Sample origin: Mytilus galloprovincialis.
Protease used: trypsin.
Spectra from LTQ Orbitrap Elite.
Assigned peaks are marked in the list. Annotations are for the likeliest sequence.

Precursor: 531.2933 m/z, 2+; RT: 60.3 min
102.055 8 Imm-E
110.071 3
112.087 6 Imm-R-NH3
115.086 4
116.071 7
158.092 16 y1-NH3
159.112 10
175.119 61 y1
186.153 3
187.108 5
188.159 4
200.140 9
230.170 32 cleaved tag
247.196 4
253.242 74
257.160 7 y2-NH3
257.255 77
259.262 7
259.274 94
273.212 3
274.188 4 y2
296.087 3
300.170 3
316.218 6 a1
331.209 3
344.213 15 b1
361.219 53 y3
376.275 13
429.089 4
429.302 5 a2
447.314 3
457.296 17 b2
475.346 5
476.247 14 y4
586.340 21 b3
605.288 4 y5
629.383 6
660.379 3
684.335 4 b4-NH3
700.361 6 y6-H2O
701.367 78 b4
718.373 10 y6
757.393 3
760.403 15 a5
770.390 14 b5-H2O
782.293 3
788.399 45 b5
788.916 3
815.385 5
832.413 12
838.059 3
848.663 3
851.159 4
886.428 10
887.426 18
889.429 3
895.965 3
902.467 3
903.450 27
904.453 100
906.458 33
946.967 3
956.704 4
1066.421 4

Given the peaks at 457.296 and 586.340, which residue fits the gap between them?
Difference 129.044, in line with glutamate (E) (residue mass 129.043).

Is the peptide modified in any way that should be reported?
Reportable modification: yes; a TMT 6/10/11-plex tag on the N-terminus.

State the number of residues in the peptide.
7 amino acid residues.

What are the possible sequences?
[TMT6plex]-NLEDSVR
Conf.: secure

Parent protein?
Uncharacterized protein (MGAL_10B062565, A0A8B6G7P2), residues 181 to 187; it is shared, with other genes numbering 2.

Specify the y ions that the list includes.
y1, y2, y3, y4, y5 and y6.